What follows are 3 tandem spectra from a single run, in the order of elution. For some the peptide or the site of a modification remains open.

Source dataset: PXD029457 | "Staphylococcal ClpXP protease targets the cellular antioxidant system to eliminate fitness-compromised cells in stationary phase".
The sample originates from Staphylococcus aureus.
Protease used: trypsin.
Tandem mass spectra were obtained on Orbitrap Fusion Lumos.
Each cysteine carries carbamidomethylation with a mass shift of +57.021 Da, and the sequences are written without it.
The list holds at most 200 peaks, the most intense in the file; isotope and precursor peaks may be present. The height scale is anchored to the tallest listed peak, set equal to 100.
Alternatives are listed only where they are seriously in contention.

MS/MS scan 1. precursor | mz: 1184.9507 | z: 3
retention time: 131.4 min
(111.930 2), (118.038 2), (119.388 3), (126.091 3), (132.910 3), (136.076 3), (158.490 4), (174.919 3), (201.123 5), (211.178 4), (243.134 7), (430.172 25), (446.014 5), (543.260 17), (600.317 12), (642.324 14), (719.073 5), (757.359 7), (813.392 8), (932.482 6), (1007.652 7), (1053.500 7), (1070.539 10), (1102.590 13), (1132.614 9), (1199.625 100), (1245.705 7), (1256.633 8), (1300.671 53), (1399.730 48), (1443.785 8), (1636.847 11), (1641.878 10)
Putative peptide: FN(-nh3)GQLVDLTKPLETDGSIEIVTPGSEEALEVLR
How sure: speculative, 25%
Other candidates: FNGQ(-nh3)LVDLTKPLETDGSIEIVTPGSEEALEVLR (speculative, 10%)
The fragments leave the site open.
Measured neutral mass: 3551.830 Da
Annotation (first sequence): 1199.625 y11; 1300.671 y12; 1399.730 y13; 430.172 b4; 543.260 b5; 642.324 b6; 1102.590 y10; 600.317 y11++; 1636.847 b15-H2O; 1641.878 y15; 243.134 int(LE); 757.359 b7; 201.123 int(SI)

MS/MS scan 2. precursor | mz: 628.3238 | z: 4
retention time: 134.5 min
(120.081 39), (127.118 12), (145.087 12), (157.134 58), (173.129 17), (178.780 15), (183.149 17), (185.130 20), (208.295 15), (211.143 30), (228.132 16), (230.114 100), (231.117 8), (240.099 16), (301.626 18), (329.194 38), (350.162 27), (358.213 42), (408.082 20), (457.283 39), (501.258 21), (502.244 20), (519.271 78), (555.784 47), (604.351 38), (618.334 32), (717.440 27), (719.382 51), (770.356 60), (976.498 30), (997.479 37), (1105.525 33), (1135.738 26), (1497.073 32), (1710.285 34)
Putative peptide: AIPIFVFLNDQFEQETVW(kyn)GPR
How sure: tentative, 40%
Measured neutral mass: 2509.266 Da
Annotation: 519.271 y4; 157.134 a2; 719.382 y6; 358.213 int(PIF); 120.081 imm(F); 457.283 int(PIFV); 604.351 int(PIFVF); 329.194 y3; 1105.525 y9; 618.334 y5; 976.498 y8; 501.258 y4-H2O; 502.244 y4-NH3; 185.130 b2

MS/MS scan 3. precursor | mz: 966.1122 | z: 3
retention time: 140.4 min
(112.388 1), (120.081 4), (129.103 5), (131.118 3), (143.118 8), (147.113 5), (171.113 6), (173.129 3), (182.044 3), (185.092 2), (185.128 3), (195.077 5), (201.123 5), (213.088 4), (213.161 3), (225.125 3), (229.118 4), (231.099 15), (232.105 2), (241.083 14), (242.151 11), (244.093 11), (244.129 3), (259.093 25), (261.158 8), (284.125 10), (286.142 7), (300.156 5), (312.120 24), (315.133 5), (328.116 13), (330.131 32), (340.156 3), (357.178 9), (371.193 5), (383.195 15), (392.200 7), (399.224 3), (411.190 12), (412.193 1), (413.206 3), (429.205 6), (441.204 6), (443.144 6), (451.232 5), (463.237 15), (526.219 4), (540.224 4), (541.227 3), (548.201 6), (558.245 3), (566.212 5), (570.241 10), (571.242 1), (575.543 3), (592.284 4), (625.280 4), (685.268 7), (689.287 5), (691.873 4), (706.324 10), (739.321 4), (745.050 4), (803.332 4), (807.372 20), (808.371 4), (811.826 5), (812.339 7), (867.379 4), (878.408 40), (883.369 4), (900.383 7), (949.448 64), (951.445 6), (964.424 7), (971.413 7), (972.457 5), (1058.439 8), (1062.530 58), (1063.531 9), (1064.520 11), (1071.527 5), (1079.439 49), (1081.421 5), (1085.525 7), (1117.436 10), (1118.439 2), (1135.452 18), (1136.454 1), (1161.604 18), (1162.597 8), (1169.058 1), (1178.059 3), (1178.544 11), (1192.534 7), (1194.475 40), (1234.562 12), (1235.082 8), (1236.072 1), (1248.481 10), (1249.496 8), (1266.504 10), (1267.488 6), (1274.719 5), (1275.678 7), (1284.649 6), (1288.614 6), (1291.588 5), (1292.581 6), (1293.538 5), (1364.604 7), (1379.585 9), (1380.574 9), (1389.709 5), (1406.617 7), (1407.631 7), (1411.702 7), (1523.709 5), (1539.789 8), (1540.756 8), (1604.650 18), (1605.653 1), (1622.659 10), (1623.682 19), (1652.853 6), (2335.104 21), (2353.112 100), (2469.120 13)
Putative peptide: EEAVDPDDIEMLQDLVLAATNEAMNK + a sodium ion in place of a proton (+21.982 Da) (site open)
How sure: good, 90%
Protein: Nucleoid-associated protein SAV0479 (SAV0479, P67262)
Residues: 59-84
Protein's organism: Staphylococcus aureus
Measured neutral mass: 2895.315 Da
Annotation: 2353.112 y21; 949.448 y9; 1062.530 y10; 878.408 y8; 330.131 b3; 259.093 b2; 312.120 b3-H2O; 2335.104 y21-H2O; 807.372 y7; 1161.604 y11; 1604.650 b14-H2O; 1135.452 b10; 231.099 a2; 383.195 int(AVDP); 463.237 y4; 241.083 b2-H2O; 411.190 b4-H2O; 1234.562 y22++; 242.151 int(LQ); 244.093 int(QD); 1248.481 b11-H2O; 1622.659 b14; 1117.436 b10-H2O; 706.324 y6; 1266.504 b11; 357.178 int(LQD); 1063.531 y10 isotope; 1379.585 b12; 261.158 y2; 143.118 int(AV-CO); 1162.597 y11 isotope; 286.142 int(AVD); 392.200 y3; 429.205 b4; 171.113 int(AV); 315.133 int(NEA); 1389.709 y13; 129.103 y1-H2O; 689.287 y6-NH3; 300.156 int(EAV); 201.123 int(DI-CO); 147.113 y1; 592.284 y5; 213.088 int(DP); 808.371 y7 isotope; 526.219 b5-H2O; 229.118 int(DI); 185.128 int(LA); 244.129 y2-NH3; 213.161 int(LV); 185.092 int(DP-CO); 1118.439 b10-H2O isotope; 412.193 b4-H2O isotope; 1605.653 b14-H2O isotope; 1136.454 b10 isotope